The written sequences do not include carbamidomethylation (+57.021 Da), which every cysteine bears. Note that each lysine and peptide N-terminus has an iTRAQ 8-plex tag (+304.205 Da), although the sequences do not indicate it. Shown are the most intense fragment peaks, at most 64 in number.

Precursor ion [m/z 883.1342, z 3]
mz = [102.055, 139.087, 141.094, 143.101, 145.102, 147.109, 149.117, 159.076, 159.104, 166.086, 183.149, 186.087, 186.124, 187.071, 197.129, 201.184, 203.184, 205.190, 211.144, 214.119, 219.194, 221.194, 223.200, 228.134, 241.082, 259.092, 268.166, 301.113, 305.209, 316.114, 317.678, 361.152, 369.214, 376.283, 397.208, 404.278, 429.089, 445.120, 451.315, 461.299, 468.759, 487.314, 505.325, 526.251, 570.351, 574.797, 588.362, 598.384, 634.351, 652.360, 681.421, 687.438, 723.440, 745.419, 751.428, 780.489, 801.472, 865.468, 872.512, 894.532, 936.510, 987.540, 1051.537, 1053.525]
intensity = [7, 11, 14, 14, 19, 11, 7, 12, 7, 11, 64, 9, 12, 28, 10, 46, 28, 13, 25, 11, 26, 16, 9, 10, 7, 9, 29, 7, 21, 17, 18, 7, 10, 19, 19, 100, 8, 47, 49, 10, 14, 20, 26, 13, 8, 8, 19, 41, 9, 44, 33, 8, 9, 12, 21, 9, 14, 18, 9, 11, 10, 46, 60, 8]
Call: VTM(+15.99)VNADPLGEEINVM(+15.99)FK
How sure: 99%
Elemental formula: C102[13C]14H191N27[15N]2O36S2
Monoisotopic mass: 2646.3858 Da
Precursor error: -1.9 ppm
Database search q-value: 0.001
Protein: Phosphatidylinositol 4-phosphate 3-kinase C2 domain-containing subunit alpha (Pik3c2a, D3ZTF6)
Protein positions: 1122-1139
Observed mass: 2646.381 Da
Stretches of unproven order: P8-V15
Peak labels: 102.06 imm. E, 268.17 internal PLG, 301.11 internal NAD, 305.21 cleaved tag, 316.11 internal GEE, 361.15 internal M(+15.99)VN, 376.28 a1, 397.21 internal ADPL, 404.28 b1, 451.32 y1, 487.31 b2-H2O, 505.33 b2, 526.25 internal PLGEE, 588.36 b3-CH4SO, 598.38 y2, 634.35 b3-H2O, 652.36 b3, 681.42 y3-CH4SO, 687.44 b4-CH4SO, 723.44 a4, 745.42 y3, 751.43 b4, 780.49 y4-CH4SO, 801.47 b5-CH4SO, 865.47 b5, 872.51 b6-CH4SO, 894.53 y5-CH4SO, 936.51 b6, 987.54 b7-CH4SO, 1051.54 b7

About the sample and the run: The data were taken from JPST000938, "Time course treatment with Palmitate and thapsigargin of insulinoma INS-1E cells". The sample was sourced from Rattus rattus. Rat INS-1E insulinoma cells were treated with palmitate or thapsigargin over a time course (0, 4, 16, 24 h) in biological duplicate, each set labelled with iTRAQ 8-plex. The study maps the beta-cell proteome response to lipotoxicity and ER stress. Conditions of this sample: material: INS-1E insulinoma cells; strain: INS-1E. Protease for the digest: trypsin. The spectra come from LTQ Orbitrap Velos, and fragmentation was by HCD.